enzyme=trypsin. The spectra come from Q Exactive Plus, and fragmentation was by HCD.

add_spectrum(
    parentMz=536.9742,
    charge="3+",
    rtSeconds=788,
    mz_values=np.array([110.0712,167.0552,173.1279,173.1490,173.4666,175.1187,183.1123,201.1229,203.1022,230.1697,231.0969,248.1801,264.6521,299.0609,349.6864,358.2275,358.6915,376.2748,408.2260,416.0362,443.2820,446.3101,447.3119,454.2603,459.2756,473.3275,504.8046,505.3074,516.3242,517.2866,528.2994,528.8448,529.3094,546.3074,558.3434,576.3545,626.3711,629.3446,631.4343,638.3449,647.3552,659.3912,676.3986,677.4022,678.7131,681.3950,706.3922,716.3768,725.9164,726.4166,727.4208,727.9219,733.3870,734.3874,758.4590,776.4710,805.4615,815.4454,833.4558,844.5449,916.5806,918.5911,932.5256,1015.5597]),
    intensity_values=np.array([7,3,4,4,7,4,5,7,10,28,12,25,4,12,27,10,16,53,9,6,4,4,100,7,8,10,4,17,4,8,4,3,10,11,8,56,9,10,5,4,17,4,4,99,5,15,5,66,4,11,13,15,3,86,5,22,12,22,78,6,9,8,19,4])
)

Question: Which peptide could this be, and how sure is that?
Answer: [TMT6plex]-QTSTSVVTEAK[TMT6plex] (strong, 90%)

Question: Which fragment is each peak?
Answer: 173.13 = internal VT-CO | 183.11 = internal VT-H2O | 201.12 = internal VT | 203.10 = internal TE-CO | 230.17 = cleaved tag | 231.10 = internal TE | 358.23 = b1 | 376.27 = y1 | 447.31 = y2 | 459.28 = b2 | 528.30 = b3-H2O | 546.31 = b3 | 558.34 = y3-H2O | 576.35 = y3 | 629.34 = b4-H2O | 647.36 = b4 | 659.39 = y4-H2O | 677.40 = y4 | 706.39 = a5 | 716.38 = b5-H2O | 734.39 = b5 | 758.46 = y5-H2O | 776.47 = y5 | 805.46 = a6 | 815.45 = b6-H2O | 833.46 = b6 | 932.53 = b7 | 1015.56 = b8-H2O

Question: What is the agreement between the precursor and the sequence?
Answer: Compared with the calculated m/z (536.9785), the error amounts to -8.0 ppm.

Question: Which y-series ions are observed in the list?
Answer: y1, y2, y3, y4 and y5.

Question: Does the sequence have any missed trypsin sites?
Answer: No missed sites.

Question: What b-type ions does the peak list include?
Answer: b1, b2, b3, b4, b5, b6 and b7.